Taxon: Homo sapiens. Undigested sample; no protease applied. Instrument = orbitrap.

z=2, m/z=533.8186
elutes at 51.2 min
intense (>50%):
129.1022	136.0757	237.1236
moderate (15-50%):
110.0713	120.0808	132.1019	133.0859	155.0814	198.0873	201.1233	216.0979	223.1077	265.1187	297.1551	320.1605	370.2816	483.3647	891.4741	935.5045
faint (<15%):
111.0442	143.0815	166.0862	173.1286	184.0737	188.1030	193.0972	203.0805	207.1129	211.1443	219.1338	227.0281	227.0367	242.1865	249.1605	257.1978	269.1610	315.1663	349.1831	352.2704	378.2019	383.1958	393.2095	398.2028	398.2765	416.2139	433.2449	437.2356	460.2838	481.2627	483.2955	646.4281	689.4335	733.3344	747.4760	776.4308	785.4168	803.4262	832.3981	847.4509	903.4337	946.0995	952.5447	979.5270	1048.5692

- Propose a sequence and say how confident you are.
  1) TYLKKIPGF, probability 99%

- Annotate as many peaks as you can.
  166.0862: y(1); 223.1077: y(2); 320.1605: y(3); 433.2449: y(4); 689.4335: y(6); 483.2955: y(8) 2+; 265.1187: b(2); 378.2019: b(3); 747.4760: b(6); 237.1236: a(2); 370.2816: int. LKK; 483.3647: int. LKKI; 120.0808: immonium F; 136.0757: immonium Y

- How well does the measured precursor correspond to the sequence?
  +0.4 ppm, based on a calculated m/z of 533.8184.

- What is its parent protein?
  Serine incorporator 3 (SERINC3, Q13530), residues 63 to 71.

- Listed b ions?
  b2, b3 and b6.